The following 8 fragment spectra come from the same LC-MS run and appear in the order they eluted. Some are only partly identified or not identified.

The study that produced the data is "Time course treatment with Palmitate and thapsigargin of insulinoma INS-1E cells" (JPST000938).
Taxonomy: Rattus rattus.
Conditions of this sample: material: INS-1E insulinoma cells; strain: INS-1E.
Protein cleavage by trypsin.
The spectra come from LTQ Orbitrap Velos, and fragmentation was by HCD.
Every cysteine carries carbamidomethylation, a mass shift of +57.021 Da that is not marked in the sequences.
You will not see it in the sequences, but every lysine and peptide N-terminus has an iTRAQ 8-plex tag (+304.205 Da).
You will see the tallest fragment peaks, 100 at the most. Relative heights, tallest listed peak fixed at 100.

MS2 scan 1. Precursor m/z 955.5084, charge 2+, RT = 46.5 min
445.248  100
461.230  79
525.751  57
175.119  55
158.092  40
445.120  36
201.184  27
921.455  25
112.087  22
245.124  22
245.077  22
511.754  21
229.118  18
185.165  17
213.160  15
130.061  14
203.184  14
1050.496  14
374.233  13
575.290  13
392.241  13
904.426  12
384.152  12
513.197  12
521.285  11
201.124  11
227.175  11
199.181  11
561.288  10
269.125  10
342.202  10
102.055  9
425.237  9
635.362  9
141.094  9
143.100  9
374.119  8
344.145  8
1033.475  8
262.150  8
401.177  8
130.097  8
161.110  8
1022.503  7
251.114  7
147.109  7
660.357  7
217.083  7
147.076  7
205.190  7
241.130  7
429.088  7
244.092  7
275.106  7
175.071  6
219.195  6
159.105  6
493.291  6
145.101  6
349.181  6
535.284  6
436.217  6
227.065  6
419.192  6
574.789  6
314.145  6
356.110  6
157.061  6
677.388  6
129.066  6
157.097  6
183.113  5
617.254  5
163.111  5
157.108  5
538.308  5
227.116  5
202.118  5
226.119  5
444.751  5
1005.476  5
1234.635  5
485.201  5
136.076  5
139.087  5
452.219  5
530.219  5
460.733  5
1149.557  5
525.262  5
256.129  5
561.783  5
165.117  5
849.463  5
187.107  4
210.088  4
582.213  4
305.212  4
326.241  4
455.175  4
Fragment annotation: 175.119 [y1], 262.150 [y2], 349.181 [y3], 436.217 [y4], 535.284 [y5], 392.241 [b1], 521.285 [b2], 677.388 [b3], 921.455 [b5], 1050.496 [b6], 1149.557 [b7], 575.290 [b7^2], 157.108 [y1-H2O], 158.092 [y1-NH3], 245.124 [y2-NH3], 419.192 [y4-NH3], 660.357 [b3-NH3], 904.426 [b5-NH3], 1033.475 [b6-NH3], 493.291 [a2], 1022.503 [a6], 326.241 [internal VLL], 342.202 [internal EVL], 344.145 [internal DEV], 356.110 [internal EDE-H2O], 374.119 [internal EDE], 401.177 [internal RED], 530.219 [internal ERED], 102.055 [immonium E], 112.087 [immonium R-NH3], 305.212 [intact tag]
Sequence: SEREDEVLLVSSSR, high
Mods: only the fixed ones
Elemental formula: C72[13C]7H136N23[15N]O30
Backbone bonds with an ion: 11 of 13
Stretches of unproven order: E4-D5

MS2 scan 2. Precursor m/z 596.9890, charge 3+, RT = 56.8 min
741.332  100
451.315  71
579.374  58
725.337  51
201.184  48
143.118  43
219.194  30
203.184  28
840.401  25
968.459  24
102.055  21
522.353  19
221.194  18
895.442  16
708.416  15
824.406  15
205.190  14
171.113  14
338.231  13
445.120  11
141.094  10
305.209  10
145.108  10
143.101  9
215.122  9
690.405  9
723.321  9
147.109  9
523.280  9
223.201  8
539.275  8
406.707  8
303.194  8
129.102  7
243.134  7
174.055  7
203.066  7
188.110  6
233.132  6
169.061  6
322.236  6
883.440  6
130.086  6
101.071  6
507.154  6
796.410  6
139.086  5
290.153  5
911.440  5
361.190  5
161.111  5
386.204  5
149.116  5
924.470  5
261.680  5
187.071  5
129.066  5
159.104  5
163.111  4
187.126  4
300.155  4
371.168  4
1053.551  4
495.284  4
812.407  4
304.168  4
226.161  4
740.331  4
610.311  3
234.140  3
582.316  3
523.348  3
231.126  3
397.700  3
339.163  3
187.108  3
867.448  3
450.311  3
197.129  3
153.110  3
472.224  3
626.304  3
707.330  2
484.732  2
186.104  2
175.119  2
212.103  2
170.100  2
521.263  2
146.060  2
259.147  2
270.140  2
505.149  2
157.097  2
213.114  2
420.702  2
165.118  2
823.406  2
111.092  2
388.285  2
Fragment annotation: no ion series assigned
Sequence: unknown

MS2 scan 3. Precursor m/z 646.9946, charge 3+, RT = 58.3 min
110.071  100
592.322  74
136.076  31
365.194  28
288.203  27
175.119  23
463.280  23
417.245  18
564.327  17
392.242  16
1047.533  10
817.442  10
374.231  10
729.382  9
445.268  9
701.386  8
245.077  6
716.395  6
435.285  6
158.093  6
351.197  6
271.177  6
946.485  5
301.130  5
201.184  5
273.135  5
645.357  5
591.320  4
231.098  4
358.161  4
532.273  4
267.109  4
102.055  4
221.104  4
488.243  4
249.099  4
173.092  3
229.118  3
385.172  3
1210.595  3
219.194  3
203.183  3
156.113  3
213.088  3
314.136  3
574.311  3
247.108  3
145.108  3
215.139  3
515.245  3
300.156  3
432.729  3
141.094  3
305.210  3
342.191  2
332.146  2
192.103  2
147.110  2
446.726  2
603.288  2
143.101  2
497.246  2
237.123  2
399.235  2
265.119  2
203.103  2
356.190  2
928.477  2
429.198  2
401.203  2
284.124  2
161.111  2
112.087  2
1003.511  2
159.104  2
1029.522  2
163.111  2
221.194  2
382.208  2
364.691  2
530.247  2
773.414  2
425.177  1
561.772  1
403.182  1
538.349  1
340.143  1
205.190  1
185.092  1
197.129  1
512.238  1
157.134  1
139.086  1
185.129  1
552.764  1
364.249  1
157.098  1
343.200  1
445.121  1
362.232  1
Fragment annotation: 175.119 [y1], 288.203 [y2], 417.245 [y3], 532.273 [y4], 645.357 [y5], 716.395 [y6], 817.442 [y7], 946.485 [y8], 1047.533 [y9], 1210.595 [y10], 392.242 [b1], 463.280 [b2], 592.322 [b3], 729.382 [b4], 365.194 [b4^2], 446.726 [b5^2], 497.246 [b6^2], 561.772 [b7^2], 158.093 [y1-NH3], 271.177 [y2-NH3], 399.235 [y3-H2O], 515.245 [y4-NH3], 928.477 [y8-H2O], 1029.522 [y9-H2O], 445.268 [b2-H2O], 574.311 [b3-H2O], 356.190 [b4-H2O^2], 488.243 [b6-H2O^2], 552.764 [b7-H2O^2], 603.288 [b8-H2O^2], 364.249 [a1], 435.285 [a2], 564.327 [a3], 701.386 [a4], 157.134 [internal AL-CO], 173.092 [internal TA], 185.129 [internal AL], 203.103 [internal TE-CO], 213.088 [internal TE-H2O], 229.118 [internal LD], 231.098 [internal TE], 237.123 [internal YT-CO], 245.077 [internal DE], 247.108 [internal YT-H2O], 249.099 [internal EH-H2O], 265.119 [internal YT], 267.109 [internal EH], 273.135 [internal HY-CO], 300.156 [internal ALD], 301.130 [internal HY], 314.136 [internal TET-H2O], 332.146 [internal TET], 358.161 [internal LDE], 401.203 [internal TALD], 403.182 [internal TETA], 429.198 [internal ALDE], 102.055 [immonium E], 110.071 [immonium H], 112.087 [immonium R-NH3], 136.076 [immonium Y], 305.210 [intact tag]
Sequence: SAEHYTETALDEIR, high
Mods: only the fixed ones
Elemental formula: C76[13C]7H131N22[15N]O30
Backbone bonds with an ion: 13 of 13
Stretches of unproven order: none

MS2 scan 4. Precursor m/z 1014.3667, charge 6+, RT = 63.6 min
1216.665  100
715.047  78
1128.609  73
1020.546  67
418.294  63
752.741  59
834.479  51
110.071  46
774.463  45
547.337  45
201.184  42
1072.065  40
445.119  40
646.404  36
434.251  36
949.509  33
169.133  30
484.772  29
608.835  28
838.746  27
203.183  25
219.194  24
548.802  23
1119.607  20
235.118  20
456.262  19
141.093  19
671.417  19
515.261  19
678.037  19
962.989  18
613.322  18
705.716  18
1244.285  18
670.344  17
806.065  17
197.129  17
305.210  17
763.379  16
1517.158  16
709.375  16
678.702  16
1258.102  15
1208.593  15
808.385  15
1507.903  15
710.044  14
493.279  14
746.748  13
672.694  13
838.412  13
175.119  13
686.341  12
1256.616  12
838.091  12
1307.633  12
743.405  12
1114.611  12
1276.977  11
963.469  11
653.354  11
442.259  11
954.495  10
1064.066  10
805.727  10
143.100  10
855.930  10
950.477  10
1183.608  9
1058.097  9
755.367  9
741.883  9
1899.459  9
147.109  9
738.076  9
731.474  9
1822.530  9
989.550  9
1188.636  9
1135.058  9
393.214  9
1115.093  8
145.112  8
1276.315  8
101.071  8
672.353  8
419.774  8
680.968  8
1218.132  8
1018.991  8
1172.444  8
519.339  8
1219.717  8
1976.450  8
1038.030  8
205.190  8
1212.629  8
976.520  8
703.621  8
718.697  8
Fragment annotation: no ion series assigned
Sequence: no reliable match

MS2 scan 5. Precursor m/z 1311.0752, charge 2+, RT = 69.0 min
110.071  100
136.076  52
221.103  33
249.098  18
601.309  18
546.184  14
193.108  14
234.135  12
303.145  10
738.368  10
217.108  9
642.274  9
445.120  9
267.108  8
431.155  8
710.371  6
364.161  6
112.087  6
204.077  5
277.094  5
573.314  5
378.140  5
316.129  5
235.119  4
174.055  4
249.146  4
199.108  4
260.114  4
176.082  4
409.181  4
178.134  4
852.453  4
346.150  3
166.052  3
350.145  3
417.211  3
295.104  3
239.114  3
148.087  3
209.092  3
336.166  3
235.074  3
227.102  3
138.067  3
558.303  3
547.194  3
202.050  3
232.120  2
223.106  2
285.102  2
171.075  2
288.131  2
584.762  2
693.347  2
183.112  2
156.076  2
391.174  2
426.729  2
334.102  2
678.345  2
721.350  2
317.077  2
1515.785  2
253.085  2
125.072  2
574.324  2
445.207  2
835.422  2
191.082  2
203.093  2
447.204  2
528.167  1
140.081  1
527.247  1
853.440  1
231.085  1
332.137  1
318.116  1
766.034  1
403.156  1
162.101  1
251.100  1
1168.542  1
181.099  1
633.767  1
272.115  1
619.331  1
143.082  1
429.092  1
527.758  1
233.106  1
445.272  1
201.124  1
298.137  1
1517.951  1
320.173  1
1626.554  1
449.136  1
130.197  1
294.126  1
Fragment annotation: no ion series assigned
Sequence: not identified

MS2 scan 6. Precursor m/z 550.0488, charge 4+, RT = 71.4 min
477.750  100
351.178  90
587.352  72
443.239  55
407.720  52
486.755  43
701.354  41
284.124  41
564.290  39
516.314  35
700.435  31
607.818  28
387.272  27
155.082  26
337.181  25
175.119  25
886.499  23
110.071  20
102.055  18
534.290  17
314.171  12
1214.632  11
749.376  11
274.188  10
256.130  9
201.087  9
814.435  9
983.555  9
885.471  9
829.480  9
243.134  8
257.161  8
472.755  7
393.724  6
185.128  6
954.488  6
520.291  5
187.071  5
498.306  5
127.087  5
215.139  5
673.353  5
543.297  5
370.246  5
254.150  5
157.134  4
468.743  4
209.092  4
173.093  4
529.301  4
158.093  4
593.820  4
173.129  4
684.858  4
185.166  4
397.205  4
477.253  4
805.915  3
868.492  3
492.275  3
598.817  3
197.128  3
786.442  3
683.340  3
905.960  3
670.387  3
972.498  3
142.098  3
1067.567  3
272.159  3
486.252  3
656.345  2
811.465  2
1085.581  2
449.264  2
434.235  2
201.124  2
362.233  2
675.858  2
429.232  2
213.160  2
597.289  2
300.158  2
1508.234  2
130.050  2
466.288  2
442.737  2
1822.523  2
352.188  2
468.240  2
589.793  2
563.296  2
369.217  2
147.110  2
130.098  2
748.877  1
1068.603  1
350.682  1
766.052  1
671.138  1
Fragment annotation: 175.119 [y1], 274.188 [y2], 387.272 [y3], 516.314 [y4], 587.352 [y5], 700.435 [y6], 829.480 [y7], 886.499 [y8], 983.555 [y9], 492.275 [y9^2], 362.233 [b1], 449.264 [b2], 564.290 [b3], 701.354 [b4], 351.178 [b4^2], 814.435 [b5], 407.720 [b5^2], 885.471 [b6], 443.239 [b6^2], 972.498 [b7], 486.755 [b7^2], 1085.581 [b8], 543.297 [b8^2], 1214.632 [b9], 607.818 [b9^2], 656.345 [b10^2], 684.858 [b11^2], 749.376 [b12^2], 805.915 [b13^2], 905.960 [b15^2], 158.093 [y1-NH3], 257.161 [y2-NH3], 370.246 [y3-NH3], 498.306 [y4-H2O], 811.465 [y7-H2O], 868.492 [y8-H2O], 683.340 [b4-H2O], 434.235 [b6-H2O^2], 954.488 [b7-H2O], 477.750 [b7-H2O^2], 1067.567 [b8-H2O], 534.290 [b8-H2O^2], 598.817 [b9-H2O^2], 675.858 [b11-H2O^2], 673.353 [a4], 786.442 [a5], 127.087 [internal PG-CO], 155.082 [internal PG], 157.134 [internal LA-CO], 173.093 [internal AE-CO], 173.129 [internal SL-CO], 185.128 [internal LA], 185.166 [internal LV-CO], 187.071 [internal GE], 201.087 [internal AE], 201.124 [internal SL], 213.160 [internal LV], 215.139 [internal LE-CO], 243.134 [internal LE], 254.150 [internal LAS-H2O], 272.159 [internal LAS], 284.124 [internal EPG], 300.158 [internal GEL], 314.171 [internal ELA], 397.205 [internal LEPG], 468.240 [internal PGELA], 597.289 [internal PGELAE], 102.055 [immonium E], 110.071 [immonium H]
Sequence: GSDHLASLEPGELAELVR, high
Mods: only the fixed ones
Elemental formula: C88[13C]7H157N26[15N]O32
Backbone bonds with an ion: 17 of 17
Stretches of unproven order: none

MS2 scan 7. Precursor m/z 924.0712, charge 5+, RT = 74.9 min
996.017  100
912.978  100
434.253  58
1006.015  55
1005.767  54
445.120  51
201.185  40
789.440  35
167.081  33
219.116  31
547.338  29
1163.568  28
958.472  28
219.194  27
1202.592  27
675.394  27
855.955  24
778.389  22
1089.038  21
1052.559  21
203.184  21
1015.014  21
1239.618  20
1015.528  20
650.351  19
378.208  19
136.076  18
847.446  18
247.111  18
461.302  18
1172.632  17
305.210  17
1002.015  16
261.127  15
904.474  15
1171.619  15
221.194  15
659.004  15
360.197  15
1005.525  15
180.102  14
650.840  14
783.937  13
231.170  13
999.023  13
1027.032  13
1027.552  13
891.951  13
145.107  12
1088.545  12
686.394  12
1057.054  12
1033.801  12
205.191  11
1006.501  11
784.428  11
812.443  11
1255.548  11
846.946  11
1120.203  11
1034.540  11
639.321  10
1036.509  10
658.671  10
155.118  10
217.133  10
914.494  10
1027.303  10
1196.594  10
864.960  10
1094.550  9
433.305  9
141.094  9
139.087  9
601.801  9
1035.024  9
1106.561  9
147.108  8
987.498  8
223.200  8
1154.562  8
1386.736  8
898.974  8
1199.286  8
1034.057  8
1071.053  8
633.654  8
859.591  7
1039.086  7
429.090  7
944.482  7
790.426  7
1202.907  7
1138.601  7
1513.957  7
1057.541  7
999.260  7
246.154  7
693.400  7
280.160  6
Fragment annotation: no ion series assigned
Sequence: unknown

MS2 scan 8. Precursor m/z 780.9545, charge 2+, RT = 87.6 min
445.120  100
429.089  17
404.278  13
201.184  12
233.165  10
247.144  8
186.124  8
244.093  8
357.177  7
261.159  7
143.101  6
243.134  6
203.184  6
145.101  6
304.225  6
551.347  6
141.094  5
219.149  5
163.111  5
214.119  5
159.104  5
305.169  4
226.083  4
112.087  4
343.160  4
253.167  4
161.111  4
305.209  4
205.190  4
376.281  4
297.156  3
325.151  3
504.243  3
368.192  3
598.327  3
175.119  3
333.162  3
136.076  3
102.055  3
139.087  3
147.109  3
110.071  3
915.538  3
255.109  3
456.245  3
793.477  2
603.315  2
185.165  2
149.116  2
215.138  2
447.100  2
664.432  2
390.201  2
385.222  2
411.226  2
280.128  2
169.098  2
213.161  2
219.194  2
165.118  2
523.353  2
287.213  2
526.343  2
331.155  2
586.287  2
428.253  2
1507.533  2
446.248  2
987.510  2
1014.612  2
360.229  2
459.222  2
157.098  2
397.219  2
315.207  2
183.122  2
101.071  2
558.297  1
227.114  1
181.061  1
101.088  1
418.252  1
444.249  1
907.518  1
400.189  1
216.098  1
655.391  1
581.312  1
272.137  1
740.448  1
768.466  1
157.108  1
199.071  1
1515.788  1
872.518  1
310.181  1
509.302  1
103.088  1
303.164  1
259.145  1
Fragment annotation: 175.119 [y1], 655.391 [y6], 768.466 [y7], 428.253 [y8^2], 157.108 [y1-H2O], 272.137 [y2-NH3], 385.222 [y3-NH3], 112.087 [immonium R-NH3], 305.209 [intact tag]
Sequence: AVSGSSLPVGINR, medium